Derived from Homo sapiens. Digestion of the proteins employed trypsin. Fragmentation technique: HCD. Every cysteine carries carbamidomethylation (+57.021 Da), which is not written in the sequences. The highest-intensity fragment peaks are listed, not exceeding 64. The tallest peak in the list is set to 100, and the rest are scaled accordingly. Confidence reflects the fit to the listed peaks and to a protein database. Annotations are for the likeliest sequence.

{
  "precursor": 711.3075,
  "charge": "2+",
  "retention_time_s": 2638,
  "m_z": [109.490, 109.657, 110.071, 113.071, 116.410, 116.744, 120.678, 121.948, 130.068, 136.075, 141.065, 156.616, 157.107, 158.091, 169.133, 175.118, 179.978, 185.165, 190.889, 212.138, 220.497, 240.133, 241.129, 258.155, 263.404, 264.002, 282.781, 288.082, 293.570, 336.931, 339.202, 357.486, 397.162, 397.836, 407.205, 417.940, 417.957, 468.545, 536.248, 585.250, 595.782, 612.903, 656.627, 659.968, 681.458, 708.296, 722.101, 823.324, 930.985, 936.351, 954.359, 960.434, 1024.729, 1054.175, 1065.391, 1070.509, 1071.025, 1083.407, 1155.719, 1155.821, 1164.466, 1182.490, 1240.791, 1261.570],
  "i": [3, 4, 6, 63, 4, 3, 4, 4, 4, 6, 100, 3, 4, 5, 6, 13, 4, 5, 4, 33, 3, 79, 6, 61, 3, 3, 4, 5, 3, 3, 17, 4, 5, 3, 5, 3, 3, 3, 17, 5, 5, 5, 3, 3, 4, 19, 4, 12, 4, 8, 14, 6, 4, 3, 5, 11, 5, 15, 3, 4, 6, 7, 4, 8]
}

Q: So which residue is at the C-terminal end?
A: Arginine [R].

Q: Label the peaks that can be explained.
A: y1 +R at 175.12, y3 +MT at 407.21, y4 +E at 536.25, y6 +GD at 708.30, y7 +D at 823.32, y8 +M at 954.36, y9 +E at 1083.41, b1 +[+43.0058]-P at 141.07, b2 +V at 240.13, b3 +V at 339.20, y1-H2O at 157.11, y1-NH3 at 158.09, y2-H2O at 258.16, y8-H2O at 936.35, y9-H2O at 1065.39, y10-H2O at 1164.47, a1 at 113.07, a2 at 212.14, int DGD at 288.08

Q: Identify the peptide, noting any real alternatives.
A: [+43.0058]-PVVEMDGDEMTR, firm, 99%

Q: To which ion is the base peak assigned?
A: m/z 141.065 is labelled b1, which refers to the first residue (P), charge 1+.

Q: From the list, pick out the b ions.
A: b1, b2 and b3.